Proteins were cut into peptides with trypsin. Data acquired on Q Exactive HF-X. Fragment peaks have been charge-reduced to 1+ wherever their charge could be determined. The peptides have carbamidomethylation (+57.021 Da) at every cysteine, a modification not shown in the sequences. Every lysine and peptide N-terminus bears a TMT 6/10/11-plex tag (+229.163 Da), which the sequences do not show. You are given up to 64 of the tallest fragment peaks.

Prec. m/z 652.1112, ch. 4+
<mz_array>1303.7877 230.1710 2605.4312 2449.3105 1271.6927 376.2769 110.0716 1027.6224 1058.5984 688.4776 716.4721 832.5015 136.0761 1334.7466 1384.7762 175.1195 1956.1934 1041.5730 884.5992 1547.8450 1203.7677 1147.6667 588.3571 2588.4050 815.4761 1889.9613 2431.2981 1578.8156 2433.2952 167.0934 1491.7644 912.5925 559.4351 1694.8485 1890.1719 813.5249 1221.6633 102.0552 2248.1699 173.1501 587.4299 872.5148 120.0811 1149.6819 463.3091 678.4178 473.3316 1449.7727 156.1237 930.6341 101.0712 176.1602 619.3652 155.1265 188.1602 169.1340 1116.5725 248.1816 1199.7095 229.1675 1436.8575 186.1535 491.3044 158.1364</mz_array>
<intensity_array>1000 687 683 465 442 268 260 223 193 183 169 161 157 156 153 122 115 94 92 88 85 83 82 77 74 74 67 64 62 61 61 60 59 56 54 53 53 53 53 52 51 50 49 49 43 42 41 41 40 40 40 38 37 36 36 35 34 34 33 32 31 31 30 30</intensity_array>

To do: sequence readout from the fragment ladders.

The neutral mass is 2604.416 Da for the 4+ precursor at m/z 652.1112.

From a start of water plus a proton (19.018), the y ions read from the C-terminal end:
y1 376.2769: +357.2591 = K(+229.16)
y ion 832.5015: +456.2246 = an unassigned stretch
y ion 1058.5984: +226.0969 = possibly E + P
y ion 1221.6633: +163.0649 = Y
y ion 1334.7466: +113.0833 = L/I
y ion 1449.7727: +115.0261 = D
y ion 1578.8156: +129.0429 = E
y ion 1889.9613: +311.1457 = an unassigned stretch
Delta mass, final y ion to intact peptide (MH+): 715.46 = possibly E + K(+229.16), after taking off the terminal +229.16

We read the b series from the N-terminus, starting from a proton (1.007):
b1 587.4299: +586.4226 = K(+229.16) with the terminal +229.16
b2 716.4721: +129.0422 = E
b3 813.5249: +97.0528 = P
b4 912.5925: +99.0676 = V
b5 1027.6224: +115.0299 = D
b7 1271.6927: +244.0703 = possibly D + E, or M(+15.99) + P
b8 1384.7762: +113.0835 = L/I
b9 1547.8450: +163.0688 = Y

What the steps support is KEPVDEDLY{226.0969}{456.2246}K; they leave the rest open. Read L as L or I.

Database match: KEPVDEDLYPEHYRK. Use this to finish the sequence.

Gap 226.0969 -> PE (226.095)
Gap 456.2246 -> HYR (456.223)
The whole peptide comes to 2604.416 Da, against 2604.416 measured.

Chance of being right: 0.99
Peaks accounted for: y1 = 376.2769, y4 = 832.5015, y6 = 1058.5984, y7 = 1221.6633, y8 = 1334.7466, y9 = 1449.7727, y10 = 1578.8156, y13 = 1889.9613, b1 = 587.4299, b2 = 716.4721, b3 = 813.5249, b4 = 912.5925, b5 = 1027.6224, b7 = 1271.6927, b8 = 1384.7762, b9 = 1547.8450, y3-NH3 = 678.4178, y4-NH3 = 815.4761, y6-NH3 = 1041.5730, a1 = 559.4351, a2 = 688.4776, a4 = 884.5992, prec = 2605.4312, immonium E = 102.0552, immonium H = 110.0716, immonium Y = 136.0761, tag ion = 230.1710